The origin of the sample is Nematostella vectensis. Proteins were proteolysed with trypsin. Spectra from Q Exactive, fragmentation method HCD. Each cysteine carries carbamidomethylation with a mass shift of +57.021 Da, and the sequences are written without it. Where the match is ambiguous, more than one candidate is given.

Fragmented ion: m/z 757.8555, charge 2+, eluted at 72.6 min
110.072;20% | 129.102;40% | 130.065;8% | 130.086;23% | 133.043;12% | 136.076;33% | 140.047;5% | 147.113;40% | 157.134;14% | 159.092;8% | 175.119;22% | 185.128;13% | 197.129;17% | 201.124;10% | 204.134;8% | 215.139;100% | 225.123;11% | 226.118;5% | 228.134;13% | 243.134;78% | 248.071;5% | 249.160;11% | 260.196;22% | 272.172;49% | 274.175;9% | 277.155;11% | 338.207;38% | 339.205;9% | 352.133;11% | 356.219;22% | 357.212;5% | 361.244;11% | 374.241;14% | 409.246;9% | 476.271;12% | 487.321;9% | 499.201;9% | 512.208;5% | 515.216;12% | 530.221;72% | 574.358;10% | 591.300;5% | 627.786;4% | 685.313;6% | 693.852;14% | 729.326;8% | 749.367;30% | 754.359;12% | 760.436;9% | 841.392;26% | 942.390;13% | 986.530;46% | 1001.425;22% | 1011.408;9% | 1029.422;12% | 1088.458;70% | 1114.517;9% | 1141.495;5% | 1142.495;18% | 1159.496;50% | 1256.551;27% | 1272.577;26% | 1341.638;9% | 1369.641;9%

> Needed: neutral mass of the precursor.
1513.696 Da, where the mass equals 2 times (m/z − 1.00728).

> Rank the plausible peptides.
- EILASCSYDDTIK (prob. 99%)

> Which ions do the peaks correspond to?
ion	m/z
y1-H2O	129.10
y1-NH3	130.09
C(cam) immonium	133.04
Y immonium	136.08
y1	147.11
internal LA-CO	157.13
internal LA	185.13
a2	215.14
b2-H2O	225.12
b2	243.13
internal SC	248.07
y2	260.20
b3-H2O	338.21
b3	356.22
y3	361.24
b4-H2O	409.25
y4	476.27
y5	591.30
y11-H2O^2	627.79
y6	754.36
y7	841.39
y8	1001.43
y9	1088.46
y10-H2O	1141.50
y10	1159.50
y11	1272.58

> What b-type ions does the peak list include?
b2 and b3.

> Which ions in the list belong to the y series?
y1, y2, y3, y4, y5, y6, y7, y8, y9, y10 and y11.

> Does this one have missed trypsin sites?
Zero missed sites.

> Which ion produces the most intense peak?
Peak m/z 215.139 -> a2: the first 2 residues (EI), charge 1+, minus CO.